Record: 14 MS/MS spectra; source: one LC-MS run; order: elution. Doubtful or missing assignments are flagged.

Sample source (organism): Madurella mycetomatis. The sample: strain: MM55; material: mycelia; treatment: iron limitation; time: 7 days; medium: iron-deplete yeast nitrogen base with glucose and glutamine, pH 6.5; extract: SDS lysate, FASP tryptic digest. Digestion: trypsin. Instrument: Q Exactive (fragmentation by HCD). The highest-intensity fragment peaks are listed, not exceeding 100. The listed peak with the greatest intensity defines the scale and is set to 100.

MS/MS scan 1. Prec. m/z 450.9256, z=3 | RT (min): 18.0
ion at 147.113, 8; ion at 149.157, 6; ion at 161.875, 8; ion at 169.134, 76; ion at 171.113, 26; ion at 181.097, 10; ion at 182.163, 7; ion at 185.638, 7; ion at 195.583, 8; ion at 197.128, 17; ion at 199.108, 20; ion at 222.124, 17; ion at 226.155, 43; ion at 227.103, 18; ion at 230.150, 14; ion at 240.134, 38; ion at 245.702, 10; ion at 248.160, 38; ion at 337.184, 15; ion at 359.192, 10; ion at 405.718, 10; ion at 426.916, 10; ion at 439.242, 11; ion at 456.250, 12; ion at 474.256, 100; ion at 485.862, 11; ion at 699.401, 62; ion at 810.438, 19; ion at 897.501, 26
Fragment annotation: 147.113 is y1 | 169.134 is PV-CO internal | 171.113 is PT-CO internal | 181.097 is PT-H2O internal | 197.128 is PV internal | 199.108 is PT internal | 226.155 is KP internal | 227.103 is PE internal | 230.150 is a2 | 240.134 is b2-H2O | 248.160 is y2 | 337.184 is b3-H2O | 359.192 is y3-H2O | 456.250 is y4-H2O | 474.256 is y4 | 699.401 is y6 | 897.501 is y8
Rank 1: EKPVPTPKPETK
Probability correct: 90%
Alternative assignments: n/a

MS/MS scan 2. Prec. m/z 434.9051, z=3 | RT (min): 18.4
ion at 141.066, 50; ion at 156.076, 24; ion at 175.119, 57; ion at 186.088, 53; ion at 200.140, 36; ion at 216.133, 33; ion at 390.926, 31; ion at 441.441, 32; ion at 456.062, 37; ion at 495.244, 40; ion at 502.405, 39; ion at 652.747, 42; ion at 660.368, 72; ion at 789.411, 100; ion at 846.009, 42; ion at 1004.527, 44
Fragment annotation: 186.088 is b2 | 660.368 is y5 | 789.411 is y6 | 1004.527 is y8
Rank 1: ANISKEELRDK
Probability correct: 90%
Alternative assignments: n/a

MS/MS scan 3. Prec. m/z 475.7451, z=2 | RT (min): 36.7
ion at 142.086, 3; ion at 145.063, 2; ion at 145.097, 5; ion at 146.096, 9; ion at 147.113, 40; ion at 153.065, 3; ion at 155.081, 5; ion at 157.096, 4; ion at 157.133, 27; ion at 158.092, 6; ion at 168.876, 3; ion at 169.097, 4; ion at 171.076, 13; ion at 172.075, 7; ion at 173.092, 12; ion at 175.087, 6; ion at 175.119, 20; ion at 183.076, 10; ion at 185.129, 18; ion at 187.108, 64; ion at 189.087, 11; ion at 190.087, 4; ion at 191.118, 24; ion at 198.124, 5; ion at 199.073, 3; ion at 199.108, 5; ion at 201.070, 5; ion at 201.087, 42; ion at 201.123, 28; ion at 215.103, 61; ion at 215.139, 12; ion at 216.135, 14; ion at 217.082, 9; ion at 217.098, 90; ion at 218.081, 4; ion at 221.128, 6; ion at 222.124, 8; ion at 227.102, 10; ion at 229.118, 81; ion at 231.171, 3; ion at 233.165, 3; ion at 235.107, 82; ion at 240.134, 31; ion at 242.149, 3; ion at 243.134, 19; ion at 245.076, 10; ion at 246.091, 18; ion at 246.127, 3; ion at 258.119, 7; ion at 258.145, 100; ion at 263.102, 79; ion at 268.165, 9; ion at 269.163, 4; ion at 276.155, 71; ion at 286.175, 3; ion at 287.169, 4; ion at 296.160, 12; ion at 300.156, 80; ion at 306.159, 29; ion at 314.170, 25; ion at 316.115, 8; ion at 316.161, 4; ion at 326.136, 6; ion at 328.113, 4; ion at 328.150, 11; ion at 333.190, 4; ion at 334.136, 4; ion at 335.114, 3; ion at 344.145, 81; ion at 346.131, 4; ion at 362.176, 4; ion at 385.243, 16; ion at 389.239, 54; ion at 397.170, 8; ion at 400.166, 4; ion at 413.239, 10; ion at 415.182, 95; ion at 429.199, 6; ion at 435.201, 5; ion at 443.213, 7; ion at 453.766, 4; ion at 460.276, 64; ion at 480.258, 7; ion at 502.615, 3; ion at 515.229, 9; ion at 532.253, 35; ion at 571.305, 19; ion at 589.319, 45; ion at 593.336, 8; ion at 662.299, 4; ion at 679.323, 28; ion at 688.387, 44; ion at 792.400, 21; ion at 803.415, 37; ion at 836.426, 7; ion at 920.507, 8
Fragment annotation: 147.113 is y1 | 235.107 is a2 | 258.145 is y2-H2O | 263.102 is b2 | 276.155 is y2 | 296.160 is EAI-H2O internal | 300.156 is VEA internal | 314.170 is EAI internal | 326.136 is DVE-H2O internal | 344.145 is DVE internal | 389.239 is y3 | 413.239 is VEAI internal | 415.182 is DVEA internal | 443.213 is EAIE internal | 460.276 is y4 | 571.305 is y5-H2O | 589.319 is y5 | 688.387 is y6 | 803.415 is y7
Rank 1: FDVEAIEK
Probability correct: 99%
Alternative assignments: n/a
Probable co-eluting peptide: TDEASKIFPEMR/3 at m/z 475.23, with 175.119 is y1 | 217.082 is b2 | 306.159 is y2 | 435.201 is y3 | 532.253 is y4 | 679.323 is y5 | 920.507 is y7

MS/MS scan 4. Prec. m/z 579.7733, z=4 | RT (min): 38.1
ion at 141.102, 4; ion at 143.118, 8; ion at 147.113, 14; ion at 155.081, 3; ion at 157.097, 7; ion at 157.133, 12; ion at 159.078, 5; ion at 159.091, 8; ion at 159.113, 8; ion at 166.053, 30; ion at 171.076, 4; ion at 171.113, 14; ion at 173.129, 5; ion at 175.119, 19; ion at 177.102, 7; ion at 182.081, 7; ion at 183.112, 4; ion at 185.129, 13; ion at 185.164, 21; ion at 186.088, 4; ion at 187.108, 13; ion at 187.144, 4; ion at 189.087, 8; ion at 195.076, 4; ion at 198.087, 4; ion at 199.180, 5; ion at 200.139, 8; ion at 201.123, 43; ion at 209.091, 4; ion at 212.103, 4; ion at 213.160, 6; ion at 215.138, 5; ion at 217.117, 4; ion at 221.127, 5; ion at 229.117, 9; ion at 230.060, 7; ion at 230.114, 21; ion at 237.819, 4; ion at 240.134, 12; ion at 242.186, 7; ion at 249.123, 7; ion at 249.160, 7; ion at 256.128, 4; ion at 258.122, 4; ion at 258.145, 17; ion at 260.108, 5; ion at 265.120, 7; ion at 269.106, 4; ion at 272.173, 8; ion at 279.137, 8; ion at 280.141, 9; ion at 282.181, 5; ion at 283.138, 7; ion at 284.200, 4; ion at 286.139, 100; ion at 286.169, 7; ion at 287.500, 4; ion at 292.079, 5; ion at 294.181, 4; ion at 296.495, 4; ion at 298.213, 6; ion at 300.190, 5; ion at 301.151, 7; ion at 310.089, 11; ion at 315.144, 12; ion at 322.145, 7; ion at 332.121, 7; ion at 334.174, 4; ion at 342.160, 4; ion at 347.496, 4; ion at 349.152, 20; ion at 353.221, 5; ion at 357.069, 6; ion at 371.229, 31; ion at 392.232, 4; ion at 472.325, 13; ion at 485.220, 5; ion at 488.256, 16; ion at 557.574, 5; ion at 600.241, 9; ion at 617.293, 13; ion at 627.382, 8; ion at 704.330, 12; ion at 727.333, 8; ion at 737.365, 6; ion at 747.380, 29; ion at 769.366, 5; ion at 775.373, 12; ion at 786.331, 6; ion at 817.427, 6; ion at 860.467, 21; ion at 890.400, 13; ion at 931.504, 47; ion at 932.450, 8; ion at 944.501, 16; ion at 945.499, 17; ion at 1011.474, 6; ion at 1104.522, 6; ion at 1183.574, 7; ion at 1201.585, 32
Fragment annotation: -
Rank 1: no reliable match

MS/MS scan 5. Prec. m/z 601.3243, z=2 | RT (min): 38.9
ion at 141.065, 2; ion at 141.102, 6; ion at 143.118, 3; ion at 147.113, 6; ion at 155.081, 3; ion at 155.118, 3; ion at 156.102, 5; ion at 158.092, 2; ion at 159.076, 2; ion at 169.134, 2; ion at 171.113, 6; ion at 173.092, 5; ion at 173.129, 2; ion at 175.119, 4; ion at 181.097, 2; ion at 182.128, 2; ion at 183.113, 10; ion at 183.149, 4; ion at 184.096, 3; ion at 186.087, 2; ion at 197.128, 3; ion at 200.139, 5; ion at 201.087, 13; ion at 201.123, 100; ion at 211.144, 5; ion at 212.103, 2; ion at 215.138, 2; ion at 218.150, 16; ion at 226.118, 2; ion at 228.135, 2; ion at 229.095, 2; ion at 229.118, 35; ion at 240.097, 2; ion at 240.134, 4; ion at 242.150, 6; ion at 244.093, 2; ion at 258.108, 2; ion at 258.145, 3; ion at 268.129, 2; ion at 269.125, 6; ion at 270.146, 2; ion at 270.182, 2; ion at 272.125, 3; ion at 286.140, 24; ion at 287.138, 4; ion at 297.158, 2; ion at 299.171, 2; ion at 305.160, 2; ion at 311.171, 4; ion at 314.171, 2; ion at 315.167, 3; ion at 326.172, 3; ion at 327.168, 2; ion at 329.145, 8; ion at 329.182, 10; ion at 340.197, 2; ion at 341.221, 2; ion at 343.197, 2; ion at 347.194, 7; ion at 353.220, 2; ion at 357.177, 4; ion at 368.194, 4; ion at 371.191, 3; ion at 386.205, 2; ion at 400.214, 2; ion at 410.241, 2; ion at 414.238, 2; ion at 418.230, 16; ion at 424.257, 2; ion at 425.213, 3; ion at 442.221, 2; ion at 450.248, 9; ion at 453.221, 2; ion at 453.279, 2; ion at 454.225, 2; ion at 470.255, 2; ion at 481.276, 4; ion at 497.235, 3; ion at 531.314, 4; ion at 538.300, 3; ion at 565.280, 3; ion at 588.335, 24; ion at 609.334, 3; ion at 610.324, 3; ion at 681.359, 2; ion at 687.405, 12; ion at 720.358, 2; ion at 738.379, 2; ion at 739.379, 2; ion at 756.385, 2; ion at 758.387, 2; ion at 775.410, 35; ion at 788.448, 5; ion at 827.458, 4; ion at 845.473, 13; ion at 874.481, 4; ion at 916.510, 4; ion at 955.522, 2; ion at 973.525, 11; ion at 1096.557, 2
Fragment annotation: -
Rank 1: no peptide assigned

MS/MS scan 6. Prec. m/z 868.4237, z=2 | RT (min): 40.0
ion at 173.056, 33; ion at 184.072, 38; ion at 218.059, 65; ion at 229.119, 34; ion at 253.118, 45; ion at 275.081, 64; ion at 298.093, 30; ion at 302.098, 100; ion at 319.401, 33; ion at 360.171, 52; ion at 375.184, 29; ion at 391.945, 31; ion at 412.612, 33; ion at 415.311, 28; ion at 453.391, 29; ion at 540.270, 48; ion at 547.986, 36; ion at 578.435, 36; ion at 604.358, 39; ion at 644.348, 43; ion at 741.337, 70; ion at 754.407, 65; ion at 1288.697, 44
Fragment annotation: 173.056 is b2 | 302.098 is b3 | 604.358 is y5 | 644.348 is y12++
Rank 1: DGEFPGTEEAVKESLK
Probability correct: 70%
Alternative assignments: something else (confidence 30%)

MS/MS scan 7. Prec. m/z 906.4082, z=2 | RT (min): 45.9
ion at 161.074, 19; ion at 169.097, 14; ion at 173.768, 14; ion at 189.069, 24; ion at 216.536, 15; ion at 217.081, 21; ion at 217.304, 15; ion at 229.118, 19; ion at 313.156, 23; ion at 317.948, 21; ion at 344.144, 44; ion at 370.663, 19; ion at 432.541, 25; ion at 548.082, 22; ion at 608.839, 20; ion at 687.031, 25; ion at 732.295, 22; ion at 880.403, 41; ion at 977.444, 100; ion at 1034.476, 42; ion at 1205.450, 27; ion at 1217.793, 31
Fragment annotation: 161.074 is a2 | 189.069 is b2 | 344.144 is VED internal | 880.403 is y10 | 977.444 is y11 | 1034.476 is y12
Rank 1: GMVEDVFGPPSSSSGSSGK
Probability correct: 60%
Alternative assignments: something else (confidence 40%)

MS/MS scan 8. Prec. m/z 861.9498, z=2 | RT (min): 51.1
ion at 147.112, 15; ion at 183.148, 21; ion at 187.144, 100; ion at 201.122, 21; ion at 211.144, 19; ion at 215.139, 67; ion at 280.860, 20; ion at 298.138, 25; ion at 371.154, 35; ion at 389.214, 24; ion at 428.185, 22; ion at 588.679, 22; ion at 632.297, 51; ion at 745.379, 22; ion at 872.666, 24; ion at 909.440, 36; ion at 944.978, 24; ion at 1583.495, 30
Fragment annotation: 147.112 is y1 | 187.144 is a2 | 201.122 is IS internal | 215.139 is b2 | 389.214 is y3 | 632.297 is y5 | 745.379 is y6
Rank 1: TLISETAVYINENQK
Probability correct: 90%
Alternative assignments: n/a

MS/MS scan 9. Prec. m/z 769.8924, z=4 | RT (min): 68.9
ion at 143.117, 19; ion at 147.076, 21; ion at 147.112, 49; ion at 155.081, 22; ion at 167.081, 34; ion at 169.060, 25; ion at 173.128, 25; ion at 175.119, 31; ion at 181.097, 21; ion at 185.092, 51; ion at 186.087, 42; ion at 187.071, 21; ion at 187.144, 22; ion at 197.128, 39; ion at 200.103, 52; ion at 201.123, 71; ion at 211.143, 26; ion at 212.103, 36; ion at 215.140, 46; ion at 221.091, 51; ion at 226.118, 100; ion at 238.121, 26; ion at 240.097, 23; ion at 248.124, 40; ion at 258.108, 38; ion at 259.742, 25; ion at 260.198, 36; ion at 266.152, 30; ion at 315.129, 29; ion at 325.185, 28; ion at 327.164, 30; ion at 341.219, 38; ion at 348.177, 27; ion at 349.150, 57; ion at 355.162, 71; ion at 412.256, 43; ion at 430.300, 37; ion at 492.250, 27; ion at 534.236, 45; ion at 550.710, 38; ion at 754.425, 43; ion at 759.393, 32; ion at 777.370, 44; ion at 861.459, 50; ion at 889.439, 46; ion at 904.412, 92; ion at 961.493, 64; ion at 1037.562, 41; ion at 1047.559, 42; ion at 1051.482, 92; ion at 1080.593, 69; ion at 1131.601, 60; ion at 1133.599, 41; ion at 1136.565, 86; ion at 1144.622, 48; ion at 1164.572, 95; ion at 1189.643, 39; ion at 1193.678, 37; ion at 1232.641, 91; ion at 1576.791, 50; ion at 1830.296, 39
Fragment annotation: -
Rank 1: unidentified

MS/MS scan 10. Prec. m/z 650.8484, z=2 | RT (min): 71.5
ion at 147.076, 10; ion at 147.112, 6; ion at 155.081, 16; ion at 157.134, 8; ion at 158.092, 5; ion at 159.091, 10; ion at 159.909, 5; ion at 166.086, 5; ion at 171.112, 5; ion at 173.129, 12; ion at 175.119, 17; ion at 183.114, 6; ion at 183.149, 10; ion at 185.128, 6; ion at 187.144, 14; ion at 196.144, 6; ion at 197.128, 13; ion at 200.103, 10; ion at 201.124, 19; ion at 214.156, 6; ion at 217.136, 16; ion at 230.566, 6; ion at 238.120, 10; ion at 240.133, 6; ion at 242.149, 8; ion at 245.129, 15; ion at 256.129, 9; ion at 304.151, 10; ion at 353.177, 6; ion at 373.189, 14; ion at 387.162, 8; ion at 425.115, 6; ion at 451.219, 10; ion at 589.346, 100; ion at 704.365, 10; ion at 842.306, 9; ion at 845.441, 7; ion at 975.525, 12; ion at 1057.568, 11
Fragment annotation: -
Rank 1: unassigned

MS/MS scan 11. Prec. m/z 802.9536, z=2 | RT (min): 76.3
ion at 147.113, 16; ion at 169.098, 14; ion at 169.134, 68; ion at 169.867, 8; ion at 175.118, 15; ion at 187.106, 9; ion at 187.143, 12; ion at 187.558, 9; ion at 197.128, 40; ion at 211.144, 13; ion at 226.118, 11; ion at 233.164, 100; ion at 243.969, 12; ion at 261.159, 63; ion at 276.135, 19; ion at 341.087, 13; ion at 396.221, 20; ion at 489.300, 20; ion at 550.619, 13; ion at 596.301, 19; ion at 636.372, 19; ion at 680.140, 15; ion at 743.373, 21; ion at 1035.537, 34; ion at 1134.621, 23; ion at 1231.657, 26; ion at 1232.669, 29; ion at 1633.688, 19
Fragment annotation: 147.113 is y1 | 169.134 is PV-CO internal | 197.128 is PV internal | 211.144 is LP internal | 233.164 is a2 | 261.159 is b2 | 276.135 is FQ internal | 396.221 is PVAQ internal | 489.300 is y4 | 596.301 is PVAQAE internal | 636.372 is y5 | 1035.537 is y9 | 1134.621 is y10 | 1231.657 is y11 | 1232.669 is y11 iso1
Rank 1: FLLPVAQAEFQLTK
Probability correct: 95%
Alternative assignments: n/a

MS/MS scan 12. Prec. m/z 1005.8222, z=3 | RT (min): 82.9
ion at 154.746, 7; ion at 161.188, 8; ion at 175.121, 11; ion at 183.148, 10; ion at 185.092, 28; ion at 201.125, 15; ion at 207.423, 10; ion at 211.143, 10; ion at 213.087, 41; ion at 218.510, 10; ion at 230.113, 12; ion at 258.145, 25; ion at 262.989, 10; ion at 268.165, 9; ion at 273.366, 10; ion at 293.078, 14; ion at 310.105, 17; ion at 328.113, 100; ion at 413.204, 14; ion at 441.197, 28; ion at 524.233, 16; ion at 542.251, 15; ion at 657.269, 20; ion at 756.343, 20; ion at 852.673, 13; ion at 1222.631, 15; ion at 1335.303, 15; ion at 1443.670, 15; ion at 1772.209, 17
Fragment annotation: -
Rank 1: unknown

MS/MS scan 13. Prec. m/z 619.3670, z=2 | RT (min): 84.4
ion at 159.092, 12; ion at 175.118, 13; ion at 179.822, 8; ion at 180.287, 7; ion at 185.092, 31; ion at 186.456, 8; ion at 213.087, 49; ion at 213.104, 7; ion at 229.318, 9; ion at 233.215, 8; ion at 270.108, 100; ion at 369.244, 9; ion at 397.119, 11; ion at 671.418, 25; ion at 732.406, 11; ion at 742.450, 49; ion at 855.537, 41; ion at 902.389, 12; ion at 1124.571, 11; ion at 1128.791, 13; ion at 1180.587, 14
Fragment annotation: -
Rank 1: unknown

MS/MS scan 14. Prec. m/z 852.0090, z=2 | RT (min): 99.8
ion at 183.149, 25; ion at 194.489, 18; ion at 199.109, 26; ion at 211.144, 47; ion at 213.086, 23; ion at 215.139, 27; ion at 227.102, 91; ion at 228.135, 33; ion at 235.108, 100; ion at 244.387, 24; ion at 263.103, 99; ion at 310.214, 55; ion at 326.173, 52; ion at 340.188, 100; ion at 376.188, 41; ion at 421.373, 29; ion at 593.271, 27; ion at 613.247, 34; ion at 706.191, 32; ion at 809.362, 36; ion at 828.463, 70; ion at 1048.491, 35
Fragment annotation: 183.149 is a2 | 211.144 is b2 | 310.214 is PLV internal | 326.173 is IPD internal | 340.188 is b3 | 828.463 is y7
Rank 1: IPELPLVIPDIVWAK
Probability correct: 60%
Alternative assignments: something else (confidence 40%)